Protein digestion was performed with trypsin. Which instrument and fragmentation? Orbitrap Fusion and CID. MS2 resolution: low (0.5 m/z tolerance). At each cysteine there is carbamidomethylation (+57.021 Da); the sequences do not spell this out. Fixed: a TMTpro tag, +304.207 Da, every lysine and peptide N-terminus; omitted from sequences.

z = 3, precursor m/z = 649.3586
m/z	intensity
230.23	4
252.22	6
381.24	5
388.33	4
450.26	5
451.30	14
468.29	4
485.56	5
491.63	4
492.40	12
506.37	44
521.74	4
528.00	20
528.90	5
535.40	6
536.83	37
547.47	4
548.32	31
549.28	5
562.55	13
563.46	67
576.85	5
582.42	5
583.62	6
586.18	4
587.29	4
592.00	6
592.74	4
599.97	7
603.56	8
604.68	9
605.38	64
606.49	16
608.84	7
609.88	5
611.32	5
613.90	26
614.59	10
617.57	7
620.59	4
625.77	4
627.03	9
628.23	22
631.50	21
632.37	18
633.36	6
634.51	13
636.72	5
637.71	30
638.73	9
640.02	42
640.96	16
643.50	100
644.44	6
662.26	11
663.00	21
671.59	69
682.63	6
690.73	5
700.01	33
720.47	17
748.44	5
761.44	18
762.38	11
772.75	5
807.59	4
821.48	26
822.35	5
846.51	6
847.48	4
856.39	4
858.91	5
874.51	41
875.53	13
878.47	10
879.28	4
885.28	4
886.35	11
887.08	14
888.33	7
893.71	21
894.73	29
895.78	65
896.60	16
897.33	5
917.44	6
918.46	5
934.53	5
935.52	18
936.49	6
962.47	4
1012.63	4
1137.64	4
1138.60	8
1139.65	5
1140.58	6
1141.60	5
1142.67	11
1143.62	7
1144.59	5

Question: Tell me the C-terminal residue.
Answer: The residue is lysine (K).

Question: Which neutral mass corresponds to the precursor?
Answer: Taking the proton mass 1.00728 off the m/z and then multiplying by 3 gives 1945.054 Da.

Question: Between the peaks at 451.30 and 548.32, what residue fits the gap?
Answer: The residue mass of proline (P) is 97.05, which matches the gap of 97.02.

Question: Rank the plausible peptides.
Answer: EQAQIHNTDGPK (0.99)

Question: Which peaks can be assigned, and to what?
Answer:
- precursor-H2O 3+, 643.50
- b9 2+, 671.59
- b7 2+, 563.46
- y3 or a3, 605.38
- b6 2+, 506.37
- b5, 874.51
- y7 2+, 536.83
- b10 2+, 700.01
- y2, 548.32
- y5, 821.48
- b8 2+, 613.90
- y7-H2O 2+, 528.00
- y6, 935.52
- b4, 761.44
- y4, 720.47
- y1, 451.30
- b5 13C, 875.53
- b4 13C, 762.38
- y6 13C, 936.49
- y5 13C, 822.35
- y2 13C, 549.28
- y6 2+, 468.29

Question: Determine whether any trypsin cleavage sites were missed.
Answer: It has none.

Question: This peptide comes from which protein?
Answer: Trinucleotide repeat-containing gene 6B protein (TNRC6B, Q9UPQ9), residues 363 to 374.

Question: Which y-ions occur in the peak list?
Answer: y1, y2, y4, y5, y6 and y7.

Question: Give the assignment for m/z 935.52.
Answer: The peak at m/z 935.52 comes from y6, that is, the last 6 residues (NTDGPK), charge 1+.